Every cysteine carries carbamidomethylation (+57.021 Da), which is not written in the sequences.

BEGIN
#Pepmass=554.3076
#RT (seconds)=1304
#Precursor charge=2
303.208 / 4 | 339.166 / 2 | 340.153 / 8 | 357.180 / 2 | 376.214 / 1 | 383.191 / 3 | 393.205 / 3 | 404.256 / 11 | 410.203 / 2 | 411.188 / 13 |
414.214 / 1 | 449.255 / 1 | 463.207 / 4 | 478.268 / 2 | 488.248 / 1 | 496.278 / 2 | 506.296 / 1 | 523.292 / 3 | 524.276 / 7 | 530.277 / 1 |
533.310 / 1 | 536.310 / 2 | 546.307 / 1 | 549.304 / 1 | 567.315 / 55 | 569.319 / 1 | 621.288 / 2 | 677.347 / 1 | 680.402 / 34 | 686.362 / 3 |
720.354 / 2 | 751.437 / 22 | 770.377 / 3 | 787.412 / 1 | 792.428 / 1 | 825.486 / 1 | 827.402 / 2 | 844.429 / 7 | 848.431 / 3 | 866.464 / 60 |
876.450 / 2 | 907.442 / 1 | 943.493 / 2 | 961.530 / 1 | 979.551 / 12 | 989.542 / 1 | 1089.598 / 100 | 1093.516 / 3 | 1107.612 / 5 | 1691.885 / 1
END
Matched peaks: 303.208 [y3], 339.166 [b3-H2O], 340.153 [b3-NH3], 357.180 [b3], 404.256 [y4], 410.203 [b4-H2O], 411.188 [b4-NH3], 523.292 [b5-H2O], 524.276 [b5-NH3], 549.304 [y5-H2O], 567.315 [y5], 680.402 [y6], 686.362 [b6-H2O], 751.437 [y7], 787.412 [b7-H2O], 844.429 [b8-H2O], 866.464 [y8], 943.493 [b9-H2O], 961.530 [y9-H2O], 979.551 [y9], 1107.612 [prec]
Peptide call: QLDAIYTGVK
Certainty: 99%
Modifications: none
Molecular formula: C50H82N12O16
Monoisotopic mass: 1106.5972 Da
Cleavages seen: 7 of 9
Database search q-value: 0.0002
Residues whose order the peaks leave open: G8-K10

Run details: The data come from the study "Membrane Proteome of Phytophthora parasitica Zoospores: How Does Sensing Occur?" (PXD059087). Sample from Phytophthora nicotianae. The peptides come from proteins digested with trypsin. Instrument used: timsTOF Pro.